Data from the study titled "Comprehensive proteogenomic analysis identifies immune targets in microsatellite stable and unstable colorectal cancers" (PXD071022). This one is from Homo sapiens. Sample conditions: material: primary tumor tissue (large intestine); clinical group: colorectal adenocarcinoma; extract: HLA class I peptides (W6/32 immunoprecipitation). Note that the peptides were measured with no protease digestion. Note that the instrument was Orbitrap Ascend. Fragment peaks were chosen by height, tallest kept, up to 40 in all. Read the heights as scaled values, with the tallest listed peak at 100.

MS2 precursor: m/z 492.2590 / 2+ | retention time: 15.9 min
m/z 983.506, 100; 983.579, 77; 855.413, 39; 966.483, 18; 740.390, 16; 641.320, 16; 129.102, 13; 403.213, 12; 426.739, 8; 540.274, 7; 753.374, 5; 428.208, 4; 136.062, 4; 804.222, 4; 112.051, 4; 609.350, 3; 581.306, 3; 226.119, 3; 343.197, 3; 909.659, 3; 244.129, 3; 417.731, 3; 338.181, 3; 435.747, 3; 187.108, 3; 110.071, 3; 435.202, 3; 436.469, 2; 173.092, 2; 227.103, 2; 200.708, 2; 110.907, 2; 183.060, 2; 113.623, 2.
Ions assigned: 403.213 [y3 +PRM]; 540.274 [y4 +H]; 641.320 [y5 +T]; 740.390 [y6 +V]; 855.413 [y7 +D]; 428.208 [y7++]; 244.129 [b2 +KD]; 343.197 [b3 +V]; 581.306 [b5 +TH]; 417.731 [b7++ +PR]; 226.119 [b2-H2O]; 227.103 [b2-NH3]; 983.506 [precursor]; 338.181 [int. VTH]; 110.071 [imm. H]
Proposed sequence: KDVTHPRM (confident)
Modifications: none
Monoisotopic mass: 982.5018 Da
Precursor error: +1.6 ppm
Intensity explained: 58%
Bonds covered: 6 of 7
Protein match: T-complex protein 1 subunit gamma (CCT3, P49368)
Order not fixed by the main ion series: P6-R7